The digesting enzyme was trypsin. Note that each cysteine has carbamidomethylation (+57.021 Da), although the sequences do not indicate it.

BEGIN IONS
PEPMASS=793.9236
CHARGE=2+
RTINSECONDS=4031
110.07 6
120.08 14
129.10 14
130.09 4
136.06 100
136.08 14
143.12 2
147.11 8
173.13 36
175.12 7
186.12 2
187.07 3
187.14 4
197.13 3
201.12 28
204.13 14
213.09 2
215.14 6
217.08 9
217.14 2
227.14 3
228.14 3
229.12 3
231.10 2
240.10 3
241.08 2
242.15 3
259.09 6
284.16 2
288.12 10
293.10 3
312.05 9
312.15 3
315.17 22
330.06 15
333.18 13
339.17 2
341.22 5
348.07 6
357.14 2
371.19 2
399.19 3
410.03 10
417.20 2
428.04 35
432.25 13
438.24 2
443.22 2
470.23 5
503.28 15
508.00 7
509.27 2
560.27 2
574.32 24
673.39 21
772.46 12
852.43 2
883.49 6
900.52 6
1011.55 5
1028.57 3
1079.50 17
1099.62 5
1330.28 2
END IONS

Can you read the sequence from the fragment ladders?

The precursor has m/z 793.9236 and charge 2+, which gives a neutral mass of 1585.833 Da.

y series, C-terminal residue first, counted from water plus a proton (19.018):
y1 147.11: +128.09 = K
y2 204.13: +57.02 = G
y3 333.18: +129.05 = E
y4 432.25: +99.07 = V
y5 503.28: +71.03 = A
y6 574.32: +71.04 = A
y7 673.39: +99.07 = V
y8 772.46: +99.07 = V
y9 900.52: +128.06 = Q
y10 1028.57: +128.05 = Q
y11 1099.62: +71.05 = A
Last y -> MH+ (whole peptide): 487.22 = a stretch that the mass alone does not identify

We read the b series from the N-terminus, starting from a proton (1.007):
b2 201.12: +200.11 = possibly L/I + S, or T + V (order not shown)
b4 417.20: +216.08 = possibly D + T, or E + S (order not shown)

From b 417.20, y 1099.62 and the neutral mass: 71.03 = A

That gives {200.11}{216.08}AAQQVVAAVEGK; these steps do not settle the rest.

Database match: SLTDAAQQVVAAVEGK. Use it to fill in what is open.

200.11 Da is SL, whose residues add up to 200.116.
216.08 Da is TD, whose residues add up to 216.075.
Its calculated mass is 1585.831 Da, and the precursor gives 1585.833.

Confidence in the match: 0.99
Ion assignments:
mz,ion
173.13,a(2)
201.12,b(2)
574.32,y(6)
315.17,y(3)-H2O
673.39,y(7)
503.28,y(5)
204.13,y(2)
129.10,y(1)-H2O
333.18,y(3)
432.25,y(4)
772.46,y(8)
288.12,int. TDA
217.08,int. TD
147.11,y(1)
883.49,y(9)-NH3
900.52,y(9)
215.14,int. LT
470.23,b(5)-H2O
341.22,int. VVAA
1011.55,y(10)-NH3
1099.62,y(11)
130.09,y(1)-NH3
187.14,int. LT-CO
242.15,int. VAA
187.07,int. DA
399.19,b(4)-H2O
197.13,int. LT-H2O
229.12,int. VE
228.14,int. QV
1028.57,y(10)
284.16,b(3)-H2O
371.19,int. AAVE
186.12,y(2)-H2O
417.20,b(4)